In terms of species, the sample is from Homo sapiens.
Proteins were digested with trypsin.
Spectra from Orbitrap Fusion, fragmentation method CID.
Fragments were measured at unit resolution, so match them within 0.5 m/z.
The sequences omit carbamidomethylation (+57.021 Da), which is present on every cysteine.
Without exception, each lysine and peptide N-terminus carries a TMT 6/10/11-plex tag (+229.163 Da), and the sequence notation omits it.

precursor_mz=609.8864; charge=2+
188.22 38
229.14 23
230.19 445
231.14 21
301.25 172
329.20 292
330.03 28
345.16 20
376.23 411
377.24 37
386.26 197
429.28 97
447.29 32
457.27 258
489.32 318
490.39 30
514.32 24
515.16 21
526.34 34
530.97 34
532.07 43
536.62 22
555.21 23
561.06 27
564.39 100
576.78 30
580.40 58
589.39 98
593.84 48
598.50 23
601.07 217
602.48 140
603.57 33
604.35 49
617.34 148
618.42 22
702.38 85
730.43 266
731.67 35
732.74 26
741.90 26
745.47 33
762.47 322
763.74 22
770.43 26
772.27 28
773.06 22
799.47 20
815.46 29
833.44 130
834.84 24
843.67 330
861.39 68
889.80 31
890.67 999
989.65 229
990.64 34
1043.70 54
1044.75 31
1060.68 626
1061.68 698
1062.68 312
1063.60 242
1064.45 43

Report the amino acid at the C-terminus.
Lysine, i.e. K.

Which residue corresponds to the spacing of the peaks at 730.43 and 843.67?
The spacing comes out at 113.24. That corresponds to leucine or isoleucine (L/I), residue mass 113.08.

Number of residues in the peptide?
The peptide is 7 residues long.

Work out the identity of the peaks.
a1 at 301.25, b1 at 329.20, y1 at 376.23, y1 13C at 377.24, b2 at 386.26, a3 at 429.28, b3 at 457.27, y2 at 489.32, y2 13C at 490.39, a4 at 589.39, precursor-H2O++ at 601.07, y3 at 602.48, y3 13C at 603.57, b4 at 617.34, b4 13C at 618.42, a5 at 702.38, b5 at 730.43, y4-NH3 at 745.47, y4 at 762.47, y5 at 833.44, b6 at 843.67, y6 at 890.67

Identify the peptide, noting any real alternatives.
VGACILK, 99%